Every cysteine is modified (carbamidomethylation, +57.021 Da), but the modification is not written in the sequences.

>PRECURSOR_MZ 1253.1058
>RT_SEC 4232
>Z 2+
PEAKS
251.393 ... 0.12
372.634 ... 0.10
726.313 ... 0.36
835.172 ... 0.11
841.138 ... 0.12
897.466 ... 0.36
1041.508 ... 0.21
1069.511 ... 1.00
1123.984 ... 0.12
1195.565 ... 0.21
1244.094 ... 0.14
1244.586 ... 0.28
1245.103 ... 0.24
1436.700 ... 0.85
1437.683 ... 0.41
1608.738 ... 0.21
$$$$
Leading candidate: DRQNPDMLVPPETDHGTVENLK (prob. 0.60); or something unlisted (prob. 0.40)
Interpreted peaks: 897.47 y8, 1436.70 y13, 726.31 b6, 1069.51 b9, 1608.74 b14, 1041.51 a9, 1244.09 precursor-H2O²⁺, 1244.59 precursor-NH3²⁺

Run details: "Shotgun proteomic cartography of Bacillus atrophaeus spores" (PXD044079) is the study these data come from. The sample originates from Bacillus atrophaeus ATCC 9372. The peptides result from digestion with trypsin. Mass spectrometer used: Q Exactive HF.